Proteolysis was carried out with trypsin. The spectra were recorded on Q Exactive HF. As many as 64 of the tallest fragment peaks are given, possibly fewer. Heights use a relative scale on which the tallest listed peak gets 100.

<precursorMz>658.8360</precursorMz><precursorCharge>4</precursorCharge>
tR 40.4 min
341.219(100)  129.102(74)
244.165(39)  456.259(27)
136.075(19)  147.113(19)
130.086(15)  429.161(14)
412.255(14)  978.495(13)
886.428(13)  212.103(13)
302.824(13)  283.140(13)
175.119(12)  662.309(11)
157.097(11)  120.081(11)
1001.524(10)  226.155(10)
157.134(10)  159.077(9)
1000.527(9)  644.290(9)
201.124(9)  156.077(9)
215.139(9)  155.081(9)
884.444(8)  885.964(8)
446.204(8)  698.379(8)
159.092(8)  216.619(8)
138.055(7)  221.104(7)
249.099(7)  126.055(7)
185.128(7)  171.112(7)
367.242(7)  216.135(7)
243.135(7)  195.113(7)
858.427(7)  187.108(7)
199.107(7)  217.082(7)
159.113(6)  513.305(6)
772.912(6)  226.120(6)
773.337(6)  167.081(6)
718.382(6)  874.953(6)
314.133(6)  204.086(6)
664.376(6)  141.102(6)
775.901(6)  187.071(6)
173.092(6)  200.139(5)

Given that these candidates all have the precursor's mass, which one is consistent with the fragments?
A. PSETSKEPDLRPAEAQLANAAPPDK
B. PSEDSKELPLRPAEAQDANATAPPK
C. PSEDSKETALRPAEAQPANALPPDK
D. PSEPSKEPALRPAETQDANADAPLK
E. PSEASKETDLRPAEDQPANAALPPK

PSEDSKELPLRPAEAQDANATAPPK, option B. b and y ions that find a matching peak: 2 for A, 14 for B, 5 for C, 2 for D and 5 for E.

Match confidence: almost certain, 99%
Interpreted peaks: 147.113 y1, 244.165 y2, 341.219 y3, 171.112 y3²⁺, 412.255 y4, 513.305 y5, 698.379 y7, 884.444 y9, 314.133 b3, 429.161 b4, 644.290 b6, 773.337 b7, 886.428 b8, 874.953 b16²⁺, 129.102 y1-H2O, 130.086 y1-NH3, 226.155 y2-H2O, 167.081 b2-H2O, 157.097 a2, 367.242 internal PLR, 664.376 internal PLRPAE